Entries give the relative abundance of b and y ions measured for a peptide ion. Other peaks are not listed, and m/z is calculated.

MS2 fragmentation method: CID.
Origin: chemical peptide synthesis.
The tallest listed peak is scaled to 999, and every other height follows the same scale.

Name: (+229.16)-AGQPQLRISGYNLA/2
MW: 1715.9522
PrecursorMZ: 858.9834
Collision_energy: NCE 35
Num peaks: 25
301.207 80 b1
358.229 50 b2
486.287 250 b3
490.796 50 b7^2
547.338 10 b8^2
590.854 60 b9^2
619.364 50 b10^2
700.896 210 b11^2
708.883 10 y13^2
711.399 100 b5
757.917 999 b12^2
814.460 719 b13^2
824.483 70 b6
893.484 50 y8
980.584 30 b7
1006.568 30 y9
1093.668 20 b8
1134.627 10 y10
1180.700 20 b9
1231.679 380 y11
1237.721 10 b10
1359.738 20 y12
1400.785 30 b11
1416.759 110 y13
1514.828 10 b12

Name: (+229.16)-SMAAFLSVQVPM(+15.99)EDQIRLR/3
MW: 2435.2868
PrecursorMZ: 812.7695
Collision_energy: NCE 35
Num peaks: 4
343.227 999 y5^2
737.385 250 b5
1131.595 250 b18^2
1263.697 250 b10

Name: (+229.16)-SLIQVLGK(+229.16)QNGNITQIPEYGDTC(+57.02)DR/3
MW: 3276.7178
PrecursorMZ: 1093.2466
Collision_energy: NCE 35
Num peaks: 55
317.202 20 b1
430.286 60 b2
543.370 80 b3
551.224 250 y4
649.434 60 b8^2
666.251 30 y5
671.429 130 b4
713.463 60 b9^2
723.273 70 y6
770.497 260 b5
784.357 10 y13^2
798.995 80 b11^2
841.378 40 y14^2
856.017 300 b12^2
869.889 30 y15^2
883.581 180 b6
886.336 160 y7
912.559 330 b13^2
926.910 10 y16^2
940.603 100 b7
963.083 140 b14^2
1015.379 60 y8
1027.112 979 b15^2
1083.654 210 b16^2
1112.431 999 y9
1132.181 20 b17^2
1169.568 40 y18^2
1196.702 120 b18^2
1198.079 210 y19^2
1225.515 190 y10
1254.621 160 y20^2
1278.234 50 b19^2
1297.861 70 b8
1304.155 100 y21^2
1306.744 20 b20^2
1353.574 50 y11
1364.258 330 b21^2
1368.185 230 y22^2
1414.781 20 b22^2
1424.727 30 y23^2
1425.919 40 b9
1454.622 190 y12
1481.269 60 y24^2
1494.797 20 b23^2
1539.962 20 b10
1552.310 120 b24^2
1567.706 50 y13
1596.984 10 b11
1681.749 20 y14
1711.027 20 b12
1738.770 30 y15
1824.111 30 b13
1852.813 20 y16
1925.158 10 b14
1980.872 20 y17